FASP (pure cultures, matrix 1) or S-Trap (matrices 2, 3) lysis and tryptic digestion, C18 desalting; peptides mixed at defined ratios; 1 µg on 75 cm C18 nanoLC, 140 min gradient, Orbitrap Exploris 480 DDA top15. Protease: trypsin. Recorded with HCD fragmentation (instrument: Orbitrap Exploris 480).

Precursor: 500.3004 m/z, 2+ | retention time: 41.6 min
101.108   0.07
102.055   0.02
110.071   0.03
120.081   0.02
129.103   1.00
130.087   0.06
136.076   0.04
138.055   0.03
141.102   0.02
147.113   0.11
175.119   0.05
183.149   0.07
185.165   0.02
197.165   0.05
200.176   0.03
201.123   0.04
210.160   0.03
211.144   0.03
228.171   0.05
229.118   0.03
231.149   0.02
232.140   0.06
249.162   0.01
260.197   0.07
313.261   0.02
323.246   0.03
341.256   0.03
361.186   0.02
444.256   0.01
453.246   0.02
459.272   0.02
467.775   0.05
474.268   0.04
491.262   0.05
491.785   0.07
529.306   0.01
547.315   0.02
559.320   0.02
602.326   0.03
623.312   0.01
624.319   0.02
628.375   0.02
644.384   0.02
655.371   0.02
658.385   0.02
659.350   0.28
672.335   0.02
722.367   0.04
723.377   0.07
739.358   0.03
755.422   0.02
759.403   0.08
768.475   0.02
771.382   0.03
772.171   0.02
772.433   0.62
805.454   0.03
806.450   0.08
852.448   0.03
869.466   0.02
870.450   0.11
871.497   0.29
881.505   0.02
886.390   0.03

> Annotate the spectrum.
175.12 -> y1+, 232.14 -> y2+, 361.19 -> y3+, 474.27 -> y4+, 602.33 -> y5+, 659.35 -> y6+, 772.43 -> y7+, 871.50 -> y8+, 228.17 -> b2+, 341.26 -> b3+, 210.16 -> b2-H2O+, 211.14 -> b2-NH3+, 323.25 -> b3-H2O+, 101.11 -> a1+, 200.18 -> a2+, 313.26 -> a3+, 491.79 -> precursor-NH3++, 102.06 -> Imm-E

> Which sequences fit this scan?
KVLGQLEGR
Confidence: confident, 99%